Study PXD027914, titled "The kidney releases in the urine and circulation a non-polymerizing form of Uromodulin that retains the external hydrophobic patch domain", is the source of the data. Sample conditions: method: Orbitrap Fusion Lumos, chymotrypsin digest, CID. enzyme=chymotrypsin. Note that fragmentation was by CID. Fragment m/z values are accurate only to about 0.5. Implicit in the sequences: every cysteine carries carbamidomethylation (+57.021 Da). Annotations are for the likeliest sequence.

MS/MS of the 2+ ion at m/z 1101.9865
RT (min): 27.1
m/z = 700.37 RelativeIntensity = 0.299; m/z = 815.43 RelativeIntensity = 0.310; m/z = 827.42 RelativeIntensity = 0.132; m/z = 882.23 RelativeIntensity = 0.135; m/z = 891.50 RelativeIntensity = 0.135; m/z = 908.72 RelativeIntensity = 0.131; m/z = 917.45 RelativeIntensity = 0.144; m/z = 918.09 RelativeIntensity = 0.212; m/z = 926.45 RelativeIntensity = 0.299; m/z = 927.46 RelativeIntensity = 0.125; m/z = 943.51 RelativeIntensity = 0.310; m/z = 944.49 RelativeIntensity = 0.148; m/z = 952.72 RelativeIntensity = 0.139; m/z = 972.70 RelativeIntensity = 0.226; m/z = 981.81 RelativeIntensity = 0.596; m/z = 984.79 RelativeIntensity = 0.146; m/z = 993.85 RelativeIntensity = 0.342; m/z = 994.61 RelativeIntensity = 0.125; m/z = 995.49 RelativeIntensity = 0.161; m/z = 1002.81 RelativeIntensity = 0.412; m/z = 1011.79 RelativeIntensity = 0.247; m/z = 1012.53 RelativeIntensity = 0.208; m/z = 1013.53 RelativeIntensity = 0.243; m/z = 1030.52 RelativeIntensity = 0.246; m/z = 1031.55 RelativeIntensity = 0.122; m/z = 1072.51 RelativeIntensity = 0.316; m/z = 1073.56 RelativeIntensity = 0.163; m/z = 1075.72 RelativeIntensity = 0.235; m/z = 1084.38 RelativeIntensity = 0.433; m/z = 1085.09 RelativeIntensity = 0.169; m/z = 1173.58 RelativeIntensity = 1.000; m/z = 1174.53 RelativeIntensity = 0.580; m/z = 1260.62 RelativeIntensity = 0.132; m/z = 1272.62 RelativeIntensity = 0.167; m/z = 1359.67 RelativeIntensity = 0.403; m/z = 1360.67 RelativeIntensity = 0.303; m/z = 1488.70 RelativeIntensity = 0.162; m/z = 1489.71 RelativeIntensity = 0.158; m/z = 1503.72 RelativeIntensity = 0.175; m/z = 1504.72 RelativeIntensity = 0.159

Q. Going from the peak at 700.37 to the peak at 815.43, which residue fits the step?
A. The step is 115.06; aspartate (D) has residue mass 115.03 and matches it.

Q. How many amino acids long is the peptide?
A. Peptide length = 20 residues.

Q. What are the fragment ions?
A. 700.37 is y6, 815.43 is y7, 827.42 is b8-NH3, 917.45 is b17^2+, 926.45 is y8-NH3, 927.46 is y8-NH3 isotope, 943.51 is y8, 944.49 is y8 isotope, 981.81 is y18^2+, 1012.53 is b10-H2O, 1013.53 is b10-NH3, 1030.52 is b10, 1031.55 is b10 isotope, 1072.51 is y9, 1073.56 is y9 isotope, 1173.58 is y10, 1174.53 is y10 isotope, 1260.62 is b12, 1272.62 is y11, 1359.67 is y12, 1360.67 is y12 isotope, 1488.70 is y13, 1489.71 is y13 isotope, 1503.72 is b14, 1504.72 is b14 isotope

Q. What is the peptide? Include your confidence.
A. LQSGNSQESVTEQDSKDSTY, 0.99

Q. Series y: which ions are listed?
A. y6, y7, y8, y9, y10, y11, y12, y13 and y18.

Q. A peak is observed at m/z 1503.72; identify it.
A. Peak m/z 1503.72 -> b14: the first 14 residues (LQSGNSQESVTEQD), charge 1+.

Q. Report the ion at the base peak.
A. The peak at m/z 1173.58 is the ion y10, which here means the last 10 residues (TEQDSKDSTY), charge 1+.